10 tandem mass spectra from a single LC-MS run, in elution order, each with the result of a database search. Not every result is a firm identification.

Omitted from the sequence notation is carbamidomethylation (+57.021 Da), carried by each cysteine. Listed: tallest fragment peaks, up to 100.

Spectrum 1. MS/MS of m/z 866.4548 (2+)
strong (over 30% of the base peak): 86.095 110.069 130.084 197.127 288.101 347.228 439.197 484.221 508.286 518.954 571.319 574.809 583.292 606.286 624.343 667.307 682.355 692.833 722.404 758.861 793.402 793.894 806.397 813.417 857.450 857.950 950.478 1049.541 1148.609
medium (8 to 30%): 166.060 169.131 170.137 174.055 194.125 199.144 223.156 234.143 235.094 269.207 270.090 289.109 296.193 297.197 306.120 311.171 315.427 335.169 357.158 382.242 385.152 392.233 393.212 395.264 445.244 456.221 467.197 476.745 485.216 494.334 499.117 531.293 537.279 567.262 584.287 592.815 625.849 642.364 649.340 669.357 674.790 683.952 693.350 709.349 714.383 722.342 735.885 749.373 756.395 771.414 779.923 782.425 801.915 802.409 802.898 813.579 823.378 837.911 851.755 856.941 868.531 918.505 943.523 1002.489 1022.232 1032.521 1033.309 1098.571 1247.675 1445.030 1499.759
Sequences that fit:
1. (carb)-MNPVVVVHGGGASHISK - weak, 55%
Annotated peaks:
| m/z | ion |
|---|---|
| 857.950 | prec-17^2+ |
| 950.478 | y10 |
| 722.404 | y15^2+ |
| 1148.609 | y12 |
| 813.417 | y9 |
| 682.355 | y7-17 |
| 857.450 | prec-18^2+ |
| 1049.541 | y11 |
| 624.343 | y13^2+ |
| 110.069 | immonium H |
| 793.402 | b16^2+ |
| 130.084 | y1-17 |
| 347.228 | y3 |
| 571.319 | y5 |
| 574.809 | y12^2+ |
| 86.095 | immonium L/I |
| 234.143 | y2 |
| 311.171 | int NPV |
| 756.395 | y8 |
| 395.264 | int PVVV |
| 567.262 | b5-17 |
| 1247.675 | y13 |
| 485.216 | b4 |
| 494.334 | int PVVVV |
| 584.287 | b5 |
| 642.364 | y6 |
| 1032.521 | y11-17 |
| 782.425 | b7 |
| 693.350 | b14^2+ |

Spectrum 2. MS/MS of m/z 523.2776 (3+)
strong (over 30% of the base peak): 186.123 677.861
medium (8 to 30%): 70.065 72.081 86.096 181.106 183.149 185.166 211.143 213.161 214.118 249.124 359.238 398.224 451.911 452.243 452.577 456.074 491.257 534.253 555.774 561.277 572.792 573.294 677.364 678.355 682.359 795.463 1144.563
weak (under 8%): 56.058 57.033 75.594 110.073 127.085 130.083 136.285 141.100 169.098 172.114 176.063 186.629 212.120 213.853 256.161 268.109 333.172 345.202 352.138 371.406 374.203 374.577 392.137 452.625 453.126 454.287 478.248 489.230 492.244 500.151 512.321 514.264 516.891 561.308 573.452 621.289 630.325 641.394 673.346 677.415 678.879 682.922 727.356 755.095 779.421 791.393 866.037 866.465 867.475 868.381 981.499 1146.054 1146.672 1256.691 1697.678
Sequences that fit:
1. NVPLYN(deam)AIGEHALR - moderate, 70%
Annotated peaks:
| m/z | ion |
|---|---|
| 186.123 | a2 |
| 677.861 | y12^2+ |
| 452.577 | y12^3+ 13C |
| 214.118 | b2 |
| 452.243 | y12^3+ |
| 70.065 | immonium P |
| 573.294 | y10^2+ 13C |
| 572.792 | y10^2+ |
| 72.081 | immonium V |
| 86.096 | immonium L/I |
| 491.257 | y9^2+ |
| 398.224 | y7^2+ |
| 682.359 | y6 |
| 359.238 | y3 |
| 1144.563 | y10 |
| 489.230 | int PLYN(deam) |
| 374.203 | int PLY |
| 981.499 | y9 |
| 333.172 | y6-17^2+ |
| 110.073 | immonium H |

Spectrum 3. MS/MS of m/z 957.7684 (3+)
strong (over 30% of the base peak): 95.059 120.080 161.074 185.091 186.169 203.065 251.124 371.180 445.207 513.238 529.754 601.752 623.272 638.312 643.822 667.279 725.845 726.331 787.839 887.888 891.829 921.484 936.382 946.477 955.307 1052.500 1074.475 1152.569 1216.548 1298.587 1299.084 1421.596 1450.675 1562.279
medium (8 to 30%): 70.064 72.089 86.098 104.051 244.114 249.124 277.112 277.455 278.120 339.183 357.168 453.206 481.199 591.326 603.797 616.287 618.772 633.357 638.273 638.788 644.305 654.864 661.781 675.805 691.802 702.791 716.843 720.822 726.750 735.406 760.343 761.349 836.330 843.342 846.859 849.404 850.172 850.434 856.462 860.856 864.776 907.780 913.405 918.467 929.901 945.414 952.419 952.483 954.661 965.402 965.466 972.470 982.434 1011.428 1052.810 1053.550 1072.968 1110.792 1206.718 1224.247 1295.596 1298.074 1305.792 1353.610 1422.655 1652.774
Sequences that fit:
1. FEYSN(deam)GHVGNLMAPDSVSDDGLNIYR - moderate, 75%
2. FEYSNGHVGN(deam)LMAPDSVSDDGLNIYR - very weak, 15%
Annotated peaks under the best match:
| m/z | ion |
|---|---|
| 1052.500 | y9 |
| 725.845 | y13^2+ |
| 1299.084 | y24^2+ 13C2 |
| 1421.596 | b13 |
| 1216.548 | y23^2+ |
| 120.080 | immonium F |
| 1450.675 | y13 |
| 601.752 | b11-17^2+ |
| 667.279 | b12-17^2+ |
| 1298.587 | y24^2+ 13C |
| 965.466 | y8 |
| 761.349 | y14^2+ |
| 850.434 | y7 |
| 1353.610 | y12 |
| 716.843 | y13-18^2+ |
| 860.856 | b16^2+ |
| 702.791 | b13-17^2+ |
| 86.098 | immonium L/I |
| 70.064 | immonium P |
| 104.051 | immonium M |
| 1011.428 | b19^2+ |
| 1652.774 | y15 |
| 249.124 | a2 |
| 675.805 | b12^2+ |
| 735.406 | y6 |
| 945.414 | b18-17^2+ |
| 1298.074 | y24^2+ |
| 836.330 | b7 |
| 277.112 | b2 |

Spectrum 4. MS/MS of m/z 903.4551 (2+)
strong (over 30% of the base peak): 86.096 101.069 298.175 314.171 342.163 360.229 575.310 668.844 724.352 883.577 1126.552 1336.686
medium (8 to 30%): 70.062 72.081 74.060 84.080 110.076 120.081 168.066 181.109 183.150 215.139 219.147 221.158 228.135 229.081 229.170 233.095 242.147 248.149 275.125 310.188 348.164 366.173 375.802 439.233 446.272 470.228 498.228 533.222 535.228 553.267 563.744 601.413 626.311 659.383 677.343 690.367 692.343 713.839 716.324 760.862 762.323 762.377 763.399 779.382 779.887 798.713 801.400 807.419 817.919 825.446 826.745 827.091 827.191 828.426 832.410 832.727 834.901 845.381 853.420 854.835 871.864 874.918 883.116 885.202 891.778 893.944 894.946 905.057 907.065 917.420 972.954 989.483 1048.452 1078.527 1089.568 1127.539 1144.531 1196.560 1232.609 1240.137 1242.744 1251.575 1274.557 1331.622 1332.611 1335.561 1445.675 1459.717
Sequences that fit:
1. (fo)-EALQPIHDLADEAISR - weak, 40%
Annotated peaks:
| m/z | ion |
|---|---|
| 86.096 | immonium L/I |
| 342.163 | b3 |
| 668.844 | y12^2+ |
| 1336.686 | y12 |
| 314.171 | a3 |
| 1126.552 | y10 |
| 575.310 | y5 |
| 101.069 | immonium Q |
| 724.352 | y13-17^2+ |
| 894.946 | prec-17^2+ |
| 229.081 | b2 |
| 989.483 | y9 |
| 470.228 | b4 |
| 446.272 | y4 |
| 366.173 | int IHD |

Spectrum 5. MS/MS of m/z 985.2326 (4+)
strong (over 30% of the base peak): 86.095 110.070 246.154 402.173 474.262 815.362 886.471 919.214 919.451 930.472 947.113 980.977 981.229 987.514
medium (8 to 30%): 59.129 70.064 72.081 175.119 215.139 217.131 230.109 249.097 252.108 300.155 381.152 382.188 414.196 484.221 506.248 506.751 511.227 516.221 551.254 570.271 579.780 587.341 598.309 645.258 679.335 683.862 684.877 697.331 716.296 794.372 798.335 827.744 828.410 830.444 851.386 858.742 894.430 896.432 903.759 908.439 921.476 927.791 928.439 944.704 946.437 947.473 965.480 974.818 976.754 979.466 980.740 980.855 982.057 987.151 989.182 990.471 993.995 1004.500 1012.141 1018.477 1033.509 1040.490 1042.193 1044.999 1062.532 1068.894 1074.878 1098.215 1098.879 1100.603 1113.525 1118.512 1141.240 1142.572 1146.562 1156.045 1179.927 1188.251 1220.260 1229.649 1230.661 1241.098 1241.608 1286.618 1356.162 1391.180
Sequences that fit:
1. YTHNEAVITQAEVEEVHQFTPFHEITGGNAIVEAR isolated at M+1 - strong, 85%
Annotated peaks:
| m/z | ion |
|---|---|
| 987.514 | y10 |
| 110.070 | immonium H |
| 474.262 | y4 |
| 815.362 | b7 |
| 246.154 | y2 |
| 886.471 | y9 |
| 402.173 | b3 |
| 86.095 | immonium L/I |
| 946.437 | b24^3+ |
| 1100.603 | y11 |
| 1241.608 | y22^2+ 13C |
| 1062.532 | y19^2+ |
| 980.740 | prec-17^4+ |
| 679.335 | b12^2+ |
| 921.476 | y17-17^2+ |
| 645.258 | b5 |
| 72.081 | immonium V |
| 683.862 | y13^2+ |
| 716.296 | b6 |
| 1230.661 | y12 13C |
| 516.221 | b4 |
| 414.196 | int NEAV |
| 993.995 | y18^2+ |
| 506.751 | b9-18^2+ 13C |
| 175.119 | y1 |
| 928.439 | b8 |
| 506.248 | b9-18^2+ |
| 1113.525 | b19^2+ |
| 1188.251 | b32^3+ |
| 381.152 | int HNE |
| 382.188 | int PFH |
| 570.271 | b10-18^2+ |
| 70.064 | immonium P |
| 511.227 | int PFHE |
| 1229.649 | y12 |
| 300.155 | int EAV |
| 798.335 | b7-17 |
| 1141.240 | y31^3+ |
| 1241.098 | y22^2+ |
| 587.341 | y5 |
| 827.744 | y22^3+ |
| 1098.215 | y30^3+ |

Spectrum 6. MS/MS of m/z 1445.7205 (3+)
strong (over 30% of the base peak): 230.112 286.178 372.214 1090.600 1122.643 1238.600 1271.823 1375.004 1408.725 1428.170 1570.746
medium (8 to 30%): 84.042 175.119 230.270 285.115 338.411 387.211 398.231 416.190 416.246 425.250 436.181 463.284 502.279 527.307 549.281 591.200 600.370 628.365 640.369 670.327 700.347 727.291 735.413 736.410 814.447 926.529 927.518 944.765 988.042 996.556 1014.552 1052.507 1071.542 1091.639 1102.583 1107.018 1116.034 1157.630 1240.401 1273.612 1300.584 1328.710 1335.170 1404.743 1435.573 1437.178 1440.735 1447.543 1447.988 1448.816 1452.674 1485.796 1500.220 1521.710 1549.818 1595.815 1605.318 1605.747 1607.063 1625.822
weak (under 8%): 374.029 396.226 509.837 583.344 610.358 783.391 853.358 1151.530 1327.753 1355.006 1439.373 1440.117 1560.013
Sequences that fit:
1. LTQALTGQ(deam)LSIPIKFEYSNGHVGNLMAPDSVSDDGLNIYR - moderate, 65%
2. LTQALTGQLSIPIKFEYSN(deam)GHVGNLMAPDSVSDDGLNIYR - very weak, 15%
3. LTQALTGQLSIPIKFEYSNGHVGN(deam)LMAPDSVSDDGLNIYR - very weak, 10%
Annotated peaks under the best match:
| m/z | ion |
|---|---|
| 1238.600 | y11 |
| 600.370 | a6 |
| 996.556 | b18^2+ |
| 927.518 | b9 |
| 1521.710 | y14 |
| 175.119 | y1 |
| 814.447 | b8 |
| 1014.552 | b10 |
| 628.365 | b6 |
| 1448.816 | b14-17 |
| 1107.018 | y21-17^2+ |
| 1052.507 | y9 |
| 988.042 | b18-17^2+ |
| 735.413 | y6 |
| 396.226 | b4-18 |
| 610.358 | b6-18 |

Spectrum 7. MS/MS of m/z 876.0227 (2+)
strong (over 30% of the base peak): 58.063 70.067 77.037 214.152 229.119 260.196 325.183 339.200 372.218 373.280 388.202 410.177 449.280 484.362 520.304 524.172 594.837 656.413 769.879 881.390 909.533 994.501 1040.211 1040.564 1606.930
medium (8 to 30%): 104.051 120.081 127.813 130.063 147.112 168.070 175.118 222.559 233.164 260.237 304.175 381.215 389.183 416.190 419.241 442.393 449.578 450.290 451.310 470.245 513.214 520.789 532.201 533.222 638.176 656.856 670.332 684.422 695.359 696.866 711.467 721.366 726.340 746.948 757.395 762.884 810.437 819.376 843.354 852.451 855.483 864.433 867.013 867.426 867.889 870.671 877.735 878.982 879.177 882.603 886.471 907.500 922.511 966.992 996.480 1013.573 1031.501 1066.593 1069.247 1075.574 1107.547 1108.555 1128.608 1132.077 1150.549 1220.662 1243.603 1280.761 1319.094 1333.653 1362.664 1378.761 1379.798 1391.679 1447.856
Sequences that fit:
1. RFPAVLPQMPLQLIK - very strong, 99%
Annotated peaks:
| m/z | ion |
|---|---|
| 260.196 | y2 |
| 909.533 | b8 |
| 1040.564 | b9 |
| 70.067 | immonium P |
| 373.280 | y3 |
| 147.112 | y1 |
| 1447.856 | y13 |
| 304.175 | b2 |
| 520.789 | b9^2+ |
| 711.467 | y6 |
| 104.051 | immonium M |
| 867.013 | prec-18^2+ |
| 120.081 | immonium F |
| 684.422 | b6 |
| 1378.761 | b12 |

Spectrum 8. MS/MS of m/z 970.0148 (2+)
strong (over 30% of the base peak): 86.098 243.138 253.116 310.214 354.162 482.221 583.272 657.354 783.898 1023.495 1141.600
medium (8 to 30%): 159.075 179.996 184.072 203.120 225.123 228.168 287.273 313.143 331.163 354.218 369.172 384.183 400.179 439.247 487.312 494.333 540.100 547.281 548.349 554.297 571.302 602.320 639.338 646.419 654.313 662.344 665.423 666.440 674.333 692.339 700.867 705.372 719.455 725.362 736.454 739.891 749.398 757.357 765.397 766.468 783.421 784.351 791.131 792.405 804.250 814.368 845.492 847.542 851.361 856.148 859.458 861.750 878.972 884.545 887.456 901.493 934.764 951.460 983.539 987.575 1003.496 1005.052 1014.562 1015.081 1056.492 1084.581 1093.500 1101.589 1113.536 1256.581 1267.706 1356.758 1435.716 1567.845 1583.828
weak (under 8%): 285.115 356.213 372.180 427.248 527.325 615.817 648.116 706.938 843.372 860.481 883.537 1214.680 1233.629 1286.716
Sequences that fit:
1. ELIPLVAFMTVAATGATSF - very strong, 99%
Annotated peaks:
| m/z | ion |
|---|---|
| 253.116 | y2 |
| 482.221 | y5 |
| 243.138 | b2 |
| 354.162 | y3 |
| 583.272 | y6 |
| 86.098 | immonium L/I |
| 1014.562 | b9 |
| 665.423 | b6 |
| 736.454 | b7 |
| 654.313 | y7 |
| 1567.845 | b16-18 |
| 1056.492 | y11 |
| 1356.758 | b13 |
| 1583.828 | y16 |
| 548.349 | b5-18 |
| 225.123 | b2-18 |
| 1256.581 | y13-18 |
| 1267.706 | b12-18 |
| 883.537 | b8 |
| 1214.680 | b11 |
| 356.213 | b3 |

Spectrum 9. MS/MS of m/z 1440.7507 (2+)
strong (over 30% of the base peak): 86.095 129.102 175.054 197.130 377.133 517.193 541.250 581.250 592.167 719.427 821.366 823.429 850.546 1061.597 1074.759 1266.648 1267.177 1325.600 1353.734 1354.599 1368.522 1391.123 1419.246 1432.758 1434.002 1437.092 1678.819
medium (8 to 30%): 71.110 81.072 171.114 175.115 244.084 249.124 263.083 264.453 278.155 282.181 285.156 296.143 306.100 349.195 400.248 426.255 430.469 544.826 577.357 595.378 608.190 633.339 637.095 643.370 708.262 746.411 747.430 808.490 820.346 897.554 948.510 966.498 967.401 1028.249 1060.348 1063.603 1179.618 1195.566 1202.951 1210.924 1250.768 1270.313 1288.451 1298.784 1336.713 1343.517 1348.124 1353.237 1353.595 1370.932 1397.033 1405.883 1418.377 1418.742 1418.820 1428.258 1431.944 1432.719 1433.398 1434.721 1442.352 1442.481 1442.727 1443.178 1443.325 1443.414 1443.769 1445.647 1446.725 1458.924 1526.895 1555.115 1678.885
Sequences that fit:
1. (fo)-M(ox)MACAVIFETRPALALITTIANVAMK - very weak, 30%
Annotated peaks:
| m/z | ion |
|---|---|
| 1266.648 | b23^2+ |
| 1061.597 | y10 |
| 129.102 | y1-18 |
| 1354.599 | b11 |
| 1353.734 | y25^2+ 13C |
| 86.095 | immonium L/I |
| 948.510 | y9 |
| 708.262 | b6 |
| 278.155 | y2 |
| 1353.237 | y25^2+ |
| 349.195 | y3 |
| 1526.895 | y15 |
| 746.411 | y7 |
| 633.339 | y6 |

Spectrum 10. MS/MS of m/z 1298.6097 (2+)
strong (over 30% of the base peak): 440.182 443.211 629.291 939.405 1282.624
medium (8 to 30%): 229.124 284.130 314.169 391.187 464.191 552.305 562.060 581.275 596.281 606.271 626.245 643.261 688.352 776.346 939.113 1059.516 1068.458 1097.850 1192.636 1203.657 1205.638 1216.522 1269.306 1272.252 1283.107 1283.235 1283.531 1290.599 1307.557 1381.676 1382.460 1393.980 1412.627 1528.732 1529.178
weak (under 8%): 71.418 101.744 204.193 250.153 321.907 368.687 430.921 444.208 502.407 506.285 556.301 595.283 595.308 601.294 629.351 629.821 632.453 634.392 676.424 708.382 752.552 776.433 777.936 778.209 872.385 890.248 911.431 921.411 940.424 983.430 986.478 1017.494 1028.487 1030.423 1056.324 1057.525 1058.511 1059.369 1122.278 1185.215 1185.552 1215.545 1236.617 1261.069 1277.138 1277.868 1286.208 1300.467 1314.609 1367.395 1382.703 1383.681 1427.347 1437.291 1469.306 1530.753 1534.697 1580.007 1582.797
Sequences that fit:
1. (fo)-SVVEWFYEFVPGAAFMLGFSER - strong, 90%
Annotated peaks:
| m/z | ion |
|---|---|
| 1282.624 | y12 |
| 443.211 | b4 |
| 629.291 | b5 |
| 939.405 | b7 |
| 440.182 | int FYE |
| 1068.458 | b8 |
| 314.169 | b3 |
| 1381.676 | y13 |
| 776.346 | b6 |
| 391.187 | y3 |
| 1528.732 | y14 |
| 921.411 | b7-18 |
| 1057.525 | y9 |
| 1215.545 | b9 |
| 601.294 | a5 |
| 595.283 | y5 |
| 1185.552 | y11 |
| 1314.609 | b10 |
| 986.478 | y8 |

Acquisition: Protease used: trypsin. These are CID spectra.